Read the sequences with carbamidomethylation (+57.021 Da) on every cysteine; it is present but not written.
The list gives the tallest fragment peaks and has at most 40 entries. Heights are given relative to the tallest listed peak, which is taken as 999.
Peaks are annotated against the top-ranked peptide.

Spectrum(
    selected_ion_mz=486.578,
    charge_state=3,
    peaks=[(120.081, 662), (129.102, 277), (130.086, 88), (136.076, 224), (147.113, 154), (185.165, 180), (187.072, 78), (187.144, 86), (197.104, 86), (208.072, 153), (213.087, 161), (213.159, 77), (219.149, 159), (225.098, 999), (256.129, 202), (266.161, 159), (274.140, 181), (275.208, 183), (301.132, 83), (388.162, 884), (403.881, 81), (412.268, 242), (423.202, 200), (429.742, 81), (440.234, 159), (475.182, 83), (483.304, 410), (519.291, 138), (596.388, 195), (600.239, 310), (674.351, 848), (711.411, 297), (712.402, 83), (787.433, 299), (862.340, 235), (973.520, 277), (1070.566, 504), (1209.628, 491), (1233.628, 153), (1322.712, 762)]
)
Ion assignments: 147.113 -> y1 +K, 275.208 -> y2 +K, 412.268 -> y3 +H, 483.304 -> y4 +A, 596.388 -> y5 +L, 711.411 -> y6 +D, 429.742 -> y7^2 +F, 973.520 -> y8 +D, 1070.566 -> y9 +P, 1233.628 -> y10 +Y, 225.098 -> b2 +SH, 388.162 -> b3 +Y, 600.239 -> b5 +PD, 862.340 -> b7 +FD, 129.102 -> y1-18, 130.086 -> y1-17, 197.104 -> a2, 213.087 -> internal PD, 266.161 -> internal HK, 301.132 -> internal HY, 475.182 -> internal PDFD, 120.081 -> immonium F, 136.076 -> immonium Y
Top candidate: SHYPDFDLAHKK (confident, 99%)
Modifications: none; Calculated monoisotopic mass: 1456.7099 Da; Cleavages seen: 10 of 11; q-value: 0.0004; Observed mass: 1456.712 Da; Specificity: one end was not made by the enzyme; Order not fixed by the main ion series: S1-H2

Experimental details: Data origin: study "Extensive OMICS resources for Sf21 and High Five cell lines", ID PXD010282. The study covers Spodoptera frugiperda and Trichoplusia ni. Conditions of this sample: strain: High Five; material: cells; extract: tryptic peptides, high pH reversed-phase prefractionated; method: MaxQuant Andromeda peak list, HCD FTMS. Enzyme used for proteolysis: trypsin. Multiply charged fragments may be listed at their singly charged m/z, since the data were charge-deconvoluted.